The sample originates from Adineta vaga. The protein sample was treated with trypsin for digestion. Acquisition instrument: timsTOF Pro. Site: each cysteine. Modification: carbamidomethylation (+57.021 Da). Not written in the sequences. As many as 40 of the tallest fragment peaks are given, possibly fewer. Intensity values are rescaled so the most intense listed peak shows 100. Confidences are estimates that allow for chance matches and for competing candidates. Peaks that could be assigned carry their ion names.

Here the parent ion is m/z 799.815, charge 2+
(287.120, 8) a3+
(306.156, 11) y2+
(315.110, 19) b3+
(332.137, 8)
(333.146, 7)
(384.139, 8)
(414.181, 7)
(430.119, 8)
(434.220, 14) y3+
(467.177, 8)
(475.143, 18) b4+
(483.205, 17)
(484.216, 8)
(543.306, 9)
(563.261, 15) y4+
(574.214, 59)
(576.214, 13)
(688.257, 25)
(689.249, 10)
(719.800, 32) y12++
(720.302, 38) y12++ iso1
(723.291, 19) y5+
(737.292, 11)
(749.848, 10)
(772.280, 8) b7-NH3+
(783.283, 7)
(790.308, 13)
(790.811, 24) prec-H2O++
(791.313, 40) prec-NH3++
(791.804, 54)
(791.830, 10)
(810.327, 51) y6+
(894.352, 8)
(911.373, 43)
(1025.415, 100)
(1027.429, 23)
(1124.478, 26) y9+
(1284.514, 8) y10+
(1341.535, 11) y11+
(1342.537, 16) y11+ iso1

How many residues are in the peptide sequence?
Residues: 13.

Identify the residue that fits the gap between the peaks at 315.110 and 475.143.
A difference of 160.033 is observed; it matches cysteine (C) with carbamidomethylation, residue mass 160.031.

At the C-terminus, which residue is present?
R (arginine).

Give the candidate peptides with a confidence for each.
CPGCTNVSCEQMR
Estimated confidence: 99%

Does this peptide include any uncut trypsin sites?
Zero.

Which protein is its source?
Ferrochelatase (BJG266_LOCUS9011, A0A813XHD8, Adineta steineri), residues 401 to 413 (other genes whose proteins hold it: 3).

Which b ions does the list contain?
b3 and b4.

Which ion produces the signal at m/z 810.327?
The peak at m/z 810.327 is y6+: the last 6 residues (SCEQMR), charge 1+.